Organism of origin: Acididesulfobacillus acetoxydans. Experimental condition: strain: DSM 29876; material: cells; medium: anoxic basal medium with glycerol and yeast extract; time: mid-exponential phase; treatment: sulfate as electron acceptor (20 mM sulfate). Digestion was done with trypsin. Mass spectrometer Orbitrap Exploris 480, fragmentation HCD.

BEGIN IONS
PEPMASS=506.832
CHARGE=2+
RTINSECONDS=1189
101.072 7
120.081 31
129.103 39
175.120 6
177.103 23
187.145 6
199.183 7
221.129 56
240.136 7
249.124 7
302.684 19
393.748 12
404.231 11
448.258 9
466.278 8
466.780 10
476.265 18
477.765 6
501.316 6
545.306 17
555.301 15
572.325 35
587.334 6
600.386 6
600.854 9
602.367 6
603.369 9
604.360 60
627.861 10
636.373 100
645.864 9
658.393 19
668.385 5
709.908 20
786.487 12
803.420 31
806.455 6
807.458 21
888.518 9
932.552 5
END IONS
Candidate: LLKILEAGR (prob. 90%)
Calculated monoisotopic mass: 1011.6441 Da
Share of listed intensity explained: 11%
Protein's organism: Acididesulfobacillus acetoxydans
Fragment annotation: 175.120 = y1, 199.183 = a2, 393.748 = y7++, 545.306 = y5, 658.393 = y6, 786.487 = y7